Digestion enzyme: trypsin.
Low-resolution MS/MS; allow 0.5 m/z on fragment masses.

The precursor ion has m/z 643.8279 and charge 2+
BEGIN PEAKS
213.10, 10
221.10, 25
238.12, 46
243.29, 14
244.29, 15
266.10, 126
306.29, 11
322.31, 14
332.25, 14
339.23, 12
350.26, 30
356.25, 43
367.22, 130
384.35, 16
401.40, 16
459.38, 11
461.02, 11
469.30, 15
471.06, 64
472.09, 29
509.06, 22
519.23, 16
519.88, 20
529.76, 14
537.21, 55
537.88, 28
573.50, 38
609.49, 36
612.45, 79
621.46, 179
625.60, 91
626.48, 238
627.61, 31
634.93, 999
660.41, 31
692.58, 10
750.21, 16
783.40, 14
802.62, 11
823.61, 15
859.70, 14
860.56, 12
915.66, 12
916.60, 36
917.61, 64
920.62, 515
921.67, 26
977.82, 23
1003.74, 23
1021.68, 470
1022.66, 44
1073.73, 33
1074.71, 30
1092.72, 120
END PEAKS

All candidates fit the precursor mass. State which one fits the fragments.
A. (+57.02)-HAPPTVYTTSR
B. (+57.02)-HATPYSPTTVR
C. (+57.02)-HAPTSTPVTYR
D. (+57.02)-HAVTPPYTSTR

Select B ((+57.02)-HATPYSPTTVR).

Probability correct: 85%
Interpreted peaks: 238.12 is a2 | 266.10 is b2 | 367.22 is b3 | 573.50 is y5 | 609.49 is b5-H2O | 634.93 is precursor-H2O++ | 660.41 is y6 | 920.62 is y8 | 921.67 is y8 isotope | 1003.74 is y9-H2O | 1021.68 is y9 | 1022.66 is y9 isotope | 1092.72 is y10